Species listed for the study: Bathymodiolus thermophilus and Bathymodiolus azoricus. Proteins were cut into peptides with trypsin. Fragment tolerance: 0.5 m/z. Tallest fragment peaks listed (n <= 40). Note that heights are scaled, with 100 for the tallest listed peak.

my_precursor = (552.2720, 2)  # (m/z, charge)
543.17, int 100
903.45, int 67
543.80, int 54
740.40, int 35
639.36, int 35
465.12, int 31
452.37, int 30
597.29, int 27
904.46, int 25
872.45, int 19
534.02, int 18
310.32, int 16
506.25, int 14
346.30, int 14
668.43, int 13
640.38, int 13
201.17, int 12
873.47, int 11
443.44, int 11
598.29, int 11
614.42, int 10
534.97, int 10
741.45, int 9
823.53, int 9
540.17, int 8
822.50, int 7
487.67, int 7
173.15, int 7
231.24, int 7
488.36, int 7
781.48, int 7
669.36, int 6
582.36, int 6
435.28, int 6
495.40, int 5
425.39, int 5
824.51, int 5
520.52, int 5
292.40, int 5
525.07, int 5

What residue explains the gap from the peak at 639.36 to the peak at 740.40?
A gap of 101.04 fits threonine (T), residue mass 101.05.

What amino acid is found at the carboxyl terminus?
That is lysine (K).

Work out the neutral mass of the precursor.
Multiplying (m/z − 1.00728) by 2 gives a neutral mass of 1102.529 Da.

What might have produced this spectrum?
1. VTYTGSYNAK | 99%

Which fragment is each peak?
{"a2": 173.15, "b2": 201.17, "b3-H2O": 346.30, "y8-H2O++": 443.44, "y8++": 452.37, "b4": 465.12, "y4": 495.40, "precursor-H2O++": 543.17, "y5": 582.36, "y6": 639.36, "y6 iso1": 640.38, "y7": 740.40, "y7 iso1": 741.45, "y8": 903.45, "y8 iso1": 904.46}

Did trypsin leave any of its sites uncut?
There are none.

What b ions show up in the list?
b2 and b4.

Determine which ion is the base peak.
Ion precursor-H2O++ is the peak at m/z 543.17: the whole peptide after loss of water.

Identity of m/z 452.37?
The annotation at m/z 452.37 is y8++, which stands for the last 8 residues (YTGSYNAK), charge 2+.